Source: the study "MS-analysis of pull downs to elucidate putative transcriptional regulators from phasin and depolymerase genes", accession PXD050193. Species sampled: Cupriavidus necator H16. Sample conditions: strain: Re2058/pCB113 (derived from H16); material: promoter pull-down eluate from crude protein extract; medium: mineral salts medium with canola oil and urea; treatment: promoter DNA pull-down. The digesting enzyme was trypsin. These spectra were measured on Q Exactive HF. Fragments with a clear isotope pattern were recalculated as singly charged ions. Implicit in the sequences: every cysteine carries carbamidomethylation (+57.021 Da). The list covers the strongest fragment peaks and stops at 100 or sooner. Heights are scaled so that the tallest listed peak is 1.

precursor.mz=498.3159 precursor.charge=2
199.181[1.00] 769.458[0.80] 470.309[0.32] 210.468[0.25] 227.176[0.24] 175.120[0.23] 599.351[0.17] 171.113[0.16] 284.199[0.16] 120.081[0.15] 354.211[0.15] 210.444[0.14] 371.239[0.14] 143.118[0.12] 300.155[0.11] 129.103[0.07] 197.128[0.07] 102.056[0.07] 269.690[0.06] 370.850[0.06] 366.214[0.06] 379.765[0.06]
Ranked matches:
1) LLGLEVPVR 99%
Modifications: none; Precursor error: -0.3 ppm; Bond coverage: 6 of 8; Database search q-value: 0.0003; Protein: NADH-quinone oxidoreductase subunit D (nuoD, Q0KCS7); Neutral mass: 994.617 Da
Fragment ions: a2 = 199.181, y7 = 769.458, y4 = 470.309, b2 = 227.176, y1 = 175.120, y5 = 599.351, internal LG = 171.113, b3 = 284.199, y3-NH3 = 354.211, y3 = 371.239, internal LG-CO = 143.118, internal GLE = 300.155, internal VP = 197.128, imm(E) = 102.056